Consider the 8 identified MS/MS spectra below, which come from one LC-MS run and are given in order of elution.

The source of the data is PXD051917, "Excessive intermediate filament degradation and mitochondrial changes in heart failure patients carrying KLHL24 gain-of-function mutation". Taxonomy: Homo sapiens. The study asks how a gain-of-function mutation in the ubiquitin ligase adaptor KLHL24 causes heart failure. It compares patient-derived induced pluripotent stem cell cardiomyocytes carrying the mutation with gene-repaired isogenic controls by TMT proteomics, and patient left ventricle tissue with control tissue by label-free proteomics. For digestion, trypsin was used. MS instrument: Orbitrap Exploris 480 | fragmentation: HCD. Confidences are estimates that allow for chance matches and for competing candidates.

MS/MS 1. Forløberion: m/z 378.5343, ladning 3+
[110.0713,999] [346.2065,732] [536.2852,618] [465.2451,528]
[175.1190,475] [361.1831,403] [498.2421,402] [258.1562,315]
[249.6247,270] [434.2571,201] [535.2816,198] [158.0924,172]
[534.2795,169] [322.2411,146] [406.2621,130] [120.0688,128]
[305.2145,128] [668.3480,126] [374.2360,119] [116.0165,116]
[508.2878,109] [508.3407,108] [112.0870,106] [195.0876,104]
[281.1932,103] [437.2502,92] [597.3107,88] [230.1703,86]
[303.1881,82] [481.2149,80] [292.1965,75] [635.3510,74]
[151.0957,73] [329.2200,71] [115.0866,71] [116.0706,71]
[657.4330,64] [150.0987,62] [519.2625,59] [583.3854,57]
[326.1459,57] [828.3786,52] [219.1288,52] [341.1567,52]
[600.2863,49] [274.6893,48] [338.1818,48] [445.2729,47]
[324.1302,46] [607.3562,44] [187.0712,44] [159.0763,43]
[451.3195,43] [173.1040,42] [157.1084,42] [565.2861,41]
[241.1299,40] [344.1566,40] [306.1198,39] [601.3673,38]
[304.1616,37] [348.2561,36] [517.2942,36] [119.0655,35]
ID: [+304.2071]-C[+57.0215]AVHGER picked at isotope +1
Assignment confidence: confident
Matched peaks: {"110.0713": "Imm-H", "536.2852": "b2", "465.2451": "b1", "175.1190": "y1", "361.1831": "y3", "498.2421": "y4", "249.6247": "y4++", "158.0924": "y1-NH3", "305.2145": "intact tag", "668.3480": "y6", "508.2878": "a2", "112.0870": "Imm-R-NH3", "195.0876": "int HG", "437.2502": "a1", "597.3107": "y5", "481.2149": "y4-NH3", "635.3510": "b3", "324.1302": "int HGE", "607.3562": "a3", "187.0712": "int GE", "159.0763": "int GE-CO", "157.1084": "y1-H2O", "344.1566": "y3-NH3", "306.1198": "int HGE-H2O", "304.1616": "y2"}

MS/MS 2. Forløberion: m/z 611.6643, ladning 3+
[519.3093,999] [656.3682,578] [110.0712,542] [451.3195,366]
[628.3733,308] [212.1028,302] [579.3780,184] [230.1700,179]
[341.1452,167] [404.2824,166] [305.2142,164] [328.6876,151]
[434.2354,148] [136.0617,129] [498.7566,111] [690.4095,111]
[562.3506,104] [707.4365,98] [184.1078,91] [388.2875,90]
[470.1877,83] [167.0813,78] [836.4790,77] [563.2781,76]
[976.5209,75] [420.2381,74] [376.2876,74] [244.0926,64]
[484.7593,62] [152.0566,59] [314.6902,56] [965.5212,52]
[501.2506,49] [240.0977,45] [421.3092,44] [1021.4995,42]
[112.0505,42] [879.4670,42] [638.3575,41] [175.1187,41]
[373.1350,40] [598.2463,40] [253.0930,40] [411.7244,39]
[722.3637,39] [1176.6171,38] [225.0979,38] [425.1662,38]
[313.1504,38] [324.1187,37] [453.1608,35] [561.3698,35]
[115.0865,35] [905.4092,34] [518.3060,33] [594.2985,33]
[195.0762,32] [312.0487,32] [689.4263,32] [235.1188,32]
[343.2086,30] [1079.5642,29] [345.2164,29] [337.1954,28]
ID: [+304.2071]-VDHPNEEQQK[+304.2071] picked at isotope +1
Assignment confidence: confident
Matched peaks: {"519.3093": "b2", "656.3682": "b3", "110.0712": "Imm-H", "451.3195": "y1", "628.3733": "a3", "212.1028": "int PN", "579.3780": "y2", "341.1452": "int PNE", "404.2824": "b1", "305.2142": "intact tag", "328.6876": "b3++", "434.2354": "b5++", "498.7566": "b6++", "690.4095": "y3-NH3", "562.3506": "y2-NH3", "707.4365": "y3", "184.1078": "int PN-CO", "470.1877": "int PNEE", "836.4790": "y4", "563.2781": "b7++", "376.2876": "a1", "244.0926": "int NE", "965.5212": "y5", "638.3575": "b3-H2O", "373.1350": "int NEE", "598.2463": "int PNEEQ", "253.0930": "int DH", "1176.6171": "y7", "225.0979": "int DH-CO", "561.3698": "y2-H2O", "689.4263": "y3-H2O", "235.1188": "int HP", "1079.5642": "y6"}

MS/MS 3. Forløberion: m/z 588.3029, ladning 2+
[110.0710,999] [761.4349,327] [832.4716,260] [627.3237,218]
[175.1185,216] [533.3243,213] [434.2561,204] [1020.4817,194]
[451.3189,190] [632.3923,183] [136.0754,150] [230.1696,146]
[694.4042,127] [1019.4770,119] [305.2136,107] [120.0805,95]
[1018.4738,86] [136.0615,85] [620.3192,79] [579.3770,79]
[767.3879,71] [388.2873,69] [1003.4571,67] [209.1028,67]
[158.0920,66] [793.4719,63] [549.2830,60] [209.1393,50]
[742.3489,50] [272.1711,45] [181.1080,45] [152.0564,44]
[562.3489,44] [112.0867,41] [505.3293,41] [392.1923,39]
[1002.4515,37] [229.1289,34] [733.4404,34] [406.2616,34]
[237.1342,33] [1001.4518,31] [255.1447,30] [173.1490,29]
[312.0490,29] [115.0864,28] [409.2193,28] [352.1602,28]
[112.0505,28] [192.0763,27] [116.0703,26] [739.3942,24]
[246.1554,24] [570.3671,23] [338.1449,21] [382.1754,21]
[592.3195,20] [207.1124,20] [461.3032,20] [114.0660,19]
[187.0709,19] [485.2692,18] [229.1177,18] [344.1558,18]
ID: [+304.2071]-EDAFYAR
Assignment confidence: confident
Matched peaks: {"627.3237": "y5", "175.1185": "y1", "434.2561": "b1", "136.0754": "Imm-Y", "305.2136": "intact tag", "120.0805": "Imm-F", "620.3192": "b3", "767.3879": "b4", "158.0920": "y1-NH3", "549.2830": "b2", "742.3489": "y6", "112.0867": "Imm-R-NH3", "392.1923": "y3-NH3", "229.1289": "y2-NH3", "406.2616": "a1", "409.2193": "y3", "739.3942": "a4", "246.1554": "y2", "382.1754": "int AFY", "592.3195": "a3"}

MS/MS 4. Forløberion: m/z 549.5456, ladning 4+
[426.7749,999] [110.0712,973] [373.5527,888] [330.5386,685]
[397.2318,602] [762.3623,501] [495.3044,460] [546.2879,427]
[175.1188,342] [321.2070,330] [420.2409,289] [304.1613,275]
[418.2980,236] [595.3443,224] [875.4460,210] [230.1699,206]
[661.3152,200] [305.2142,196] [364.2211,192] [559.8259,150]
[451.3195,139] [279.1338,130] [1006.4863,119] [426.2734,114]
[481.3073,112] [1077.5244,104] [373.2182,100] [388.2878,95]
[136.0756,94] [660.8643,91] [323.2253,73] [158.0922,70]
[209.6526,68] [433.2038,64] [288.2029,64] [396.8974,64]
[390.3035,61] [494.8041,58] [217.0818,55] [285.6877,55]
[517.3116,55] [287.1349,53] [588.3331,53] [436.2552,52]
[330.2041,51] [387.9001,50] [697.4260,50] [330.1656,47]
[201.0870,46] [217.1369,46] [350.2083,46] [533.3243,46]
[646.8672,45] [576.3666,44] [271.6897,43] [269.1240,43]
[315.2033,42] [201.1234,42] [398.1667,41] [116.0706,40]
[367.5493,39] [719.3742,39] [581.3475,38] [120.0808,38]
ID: [+304.2071]-N[+0.9840]K[+304.2071]HEAMITDLEER
Assignment confidence: confident
Matched peaks: {"426.7749": "b2++", "110.0712": "Imm-H", "373.5527": "b4+++", "330.5386": "b3+++", "397.2318": "b5+++", "762.3623": "y6", "495.3044": "b3++", "546.2879": "y4", "175.1188": "y1", "420.2409": "b1", "304.1613": "y2", "595.3443": "b5++", "875.4460": "y7", "661.3152": "y5", "305.2142": "intact tag", "559.8259": "b4++", "1006.4863": "y8", "1077.5244": "y9", "660.8643": "b6++", "158.0922": "y1-NH3", "433.2038": "y3", "217.0818": "int TD", "287.1349": "y2-NH3", "330.1656": "int ITD", "201.0870": "int EA"}

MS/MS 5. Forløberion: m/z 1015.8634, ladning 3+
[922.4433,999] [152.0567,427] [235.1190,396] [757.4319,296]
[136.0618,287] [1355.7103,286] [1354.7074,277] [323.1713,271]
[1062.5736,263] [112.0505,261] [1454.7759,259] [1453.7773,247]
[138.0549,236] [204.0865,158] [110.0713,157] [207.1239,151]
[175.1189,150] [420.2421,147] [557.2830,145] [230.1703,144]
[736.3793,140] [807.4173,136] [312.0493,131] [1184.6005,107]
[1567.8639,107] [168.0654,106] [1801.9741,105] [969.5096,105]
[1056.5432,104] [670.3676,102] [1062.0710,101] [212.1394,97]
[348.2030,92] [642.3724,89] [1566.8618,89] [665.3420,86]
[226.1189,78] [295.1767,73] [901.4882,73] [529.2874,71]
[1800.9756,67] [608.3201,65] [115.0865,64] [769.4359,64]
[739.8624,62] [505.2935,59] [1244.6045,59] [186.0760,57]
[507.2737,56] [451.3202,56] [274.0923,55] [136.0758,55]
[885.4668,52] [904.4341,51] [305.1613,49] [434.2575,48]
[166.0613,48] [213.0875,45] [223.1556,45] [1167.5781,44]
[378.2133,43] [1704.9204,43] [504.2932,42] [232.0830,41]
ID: [+304.2071]-DSTGAADPPQPHIVGIQSPDQQAALAR picked at isotope +1
Assignment confidence: confident
Matched peaks: {"922.4433": "b7", "235.1190": "int PH", "757.4319": "y7", "1355.7103": "y13 M+1", "1354.7074": "y13", "323.1713": "int PPQ", "1062.5736": "y20++ M+1", "1454.7759": "y14 M+1", "1453.7773": "y14", "110.0713": "Imm-H", "207.1239": "int PH-CO", "175.1189": "y1", "420.2421": "b1", "557.2830": "int PPQPH", "736.3793": "b5", "807.4173": "b6", "1184.6005": "y11", "1567.8639": "y15 M+1", "1801.9741": "y17 M+1", "969.5096": "y9", "1056.5432": "y10", "670.3676": "int PPQPHI", "1062.0710": "y20++", "348.2030": "int PHI", "1566.8618": "y15", "665.3420": "b4", "226.1189": "int PQ", "1800.9756": "y17", "608.3201": "b3", "739.8624": "b12++", "505.2935": "int PHIVG M+1", "1244.6045": "b10", "507.2737": "b2", "904.4341": "b7-H2O", "213.0875": "int DP", "1167.5781": "y11-NH3", "504.2932": "int PHIVG"}

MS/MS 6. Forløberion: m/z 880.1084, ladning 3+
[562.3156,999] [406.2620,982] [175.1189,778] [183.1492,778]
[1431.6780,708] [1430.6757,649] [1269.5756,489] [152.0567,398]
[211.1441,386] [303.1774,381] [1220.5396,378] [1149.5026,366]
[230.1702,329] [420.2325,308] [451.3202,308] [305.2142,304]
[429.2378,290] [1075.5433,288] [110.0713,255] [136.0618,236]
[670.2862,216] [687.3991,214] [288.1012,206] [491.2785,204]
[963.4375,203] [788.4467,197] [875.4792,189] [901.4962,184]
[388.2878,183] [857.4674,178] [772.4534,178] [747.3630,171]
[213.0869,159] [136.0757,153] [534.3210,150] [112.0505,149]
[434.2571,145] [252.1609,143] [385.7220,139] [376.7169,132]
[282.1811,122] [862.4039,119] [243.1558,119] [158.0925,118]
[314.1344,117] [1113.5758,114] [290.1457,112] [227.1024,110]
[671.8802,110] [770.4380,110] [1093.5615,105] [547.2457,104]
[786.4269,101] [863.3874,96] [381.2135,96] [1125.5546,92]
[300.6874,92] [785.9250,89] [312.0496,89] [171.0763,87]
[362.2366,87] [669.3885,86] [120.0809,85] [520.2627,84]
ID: [+304.2071]-TPPSTSMSIPIAGESESLQEDR picked at isotope +2
Assignment confidence: confident
Matched peaks: {"406.2620": "b1", "175.1189": "y1", "1431.6780": "y13 M+1", "1430.6757": "y13", "1220.5396": "y11", "1149.5026": "y10", "305.2142": "intact tag", "1075.5433": "b8-H2O", "687.3991": "b4", "963.4375": "y8", "788.4467": "b5", "875.4792": "b6", "857.4674": "b6-H2O", "747.3630": "y6", "282.1811": "int PIA", "158.0925": "y1-NH3", "290.1457": "y2", "770.4380": "b5-H2O", "1093.5615": "b8", "547.2457": "y4", "669.3885": "b4-H2O"}

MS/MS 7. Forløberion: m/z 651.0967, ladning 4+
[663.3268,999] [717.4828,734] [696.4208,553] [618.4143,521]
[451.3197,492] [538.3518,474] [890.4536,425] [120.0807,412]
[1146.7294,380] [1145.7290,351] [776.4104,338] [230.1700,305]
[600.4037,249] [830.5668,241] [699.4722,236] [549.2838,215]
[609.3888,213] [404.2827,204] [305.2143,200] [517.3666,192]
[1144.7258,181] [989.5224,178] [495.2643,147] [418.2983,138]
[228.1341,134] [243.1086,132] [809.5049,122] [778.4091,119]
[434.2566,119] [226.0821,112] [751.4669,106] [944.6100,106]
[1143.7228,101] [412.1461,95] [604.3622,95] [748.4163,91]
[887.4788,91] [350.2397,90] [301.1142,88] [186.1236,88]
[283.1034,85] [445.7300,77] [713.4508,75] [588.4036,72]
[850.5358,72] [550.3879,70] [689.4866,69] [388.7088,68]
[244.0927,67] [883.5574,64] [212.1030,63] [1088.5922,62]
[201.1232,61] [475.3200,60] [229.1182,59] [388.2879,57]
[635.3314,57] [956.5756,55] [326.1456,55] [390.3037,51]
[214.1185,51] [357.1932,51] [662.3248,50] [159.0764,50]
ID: [+304.2071]-EDNINVVEGNEQFISASK[+304.2071]
Assignment confidence: confident
Matched peaks: {"663.3268": "b3", "696.4208": "y4", "451.3197": "y1", "538.3518": "y2", "890.4536": "b5", "120.0807": "Imm-F", "776.4104": "b4", "549.2838": "b2", "609.3888": "y3", "305.2143": "intact tag", "989.5224": "b6", "228.1341": "int NI", "809.5049": "y5", "434.2566": "b1", "226.0821": "int NE-H2O", "748.4163": "a4", "301.1142": "int EGN", "186.1236": "int NV-CO", "283.1034": "int EGN-H2O", "244.0927": "int NE", "1088.5922": "b7", "201.1232": "int IS", "229.1182": "int VE", "635.3314": "a3", "956.5756": "y6", "214.1185": "int NV", "159.0764": "int SA"}

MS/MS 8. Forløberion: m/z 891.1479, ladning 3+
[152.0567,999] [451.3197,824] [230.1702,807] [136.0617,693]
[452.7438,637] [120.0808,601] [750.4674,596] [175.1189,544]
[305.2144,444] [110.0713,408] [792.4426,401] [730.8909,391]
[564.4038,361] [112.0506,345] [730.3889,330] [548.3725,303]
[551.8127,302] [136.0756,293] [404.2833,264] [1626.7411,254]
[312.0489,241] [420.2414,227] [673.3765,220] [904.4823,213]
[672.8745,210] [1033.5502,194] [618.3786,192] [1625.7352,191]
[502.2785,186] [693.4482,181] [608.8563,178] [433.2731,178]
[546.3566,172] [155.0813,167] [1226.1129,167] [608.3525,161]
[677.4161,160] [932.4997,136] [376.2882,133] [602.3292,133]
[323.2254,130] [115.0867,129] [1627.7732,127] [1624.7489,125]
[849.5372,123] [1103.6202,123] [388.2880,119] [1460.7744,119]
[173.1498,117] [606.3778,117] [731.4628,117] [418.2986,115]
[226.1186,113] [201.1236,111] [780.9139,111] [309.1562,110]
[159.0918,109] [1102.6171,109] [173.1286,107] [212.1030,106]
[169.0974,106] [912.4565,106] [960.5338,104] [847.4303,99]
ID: [+304.2071]-DRNVDVVLEDTC[+57.0215]TVGEIK[+304.2071] picked at isotope +1
Assignment confidence: confident
Matched peaks: {"451.3197": "y1", "452.7438": "b5++", "750.4674": "y4", "305.2144": "intact tag", "730.8909": "b10++ M+1", "564.4038": "y2", "730.3889": "b10++", "551.8127": "b7++", "420.2414": "b1", "673.3765": "b9++ M+1", "904.4823": "b5", "672.8745": "b9++", "502.2785": "b6++", "693.4482": "y3", "608.8563": "b8++ M+1", "608.3525": "b8++", "849.5372": "y5", "1103.6202": "b7 M+1", "780.9139": "b11++", "1102.6171": "b7"}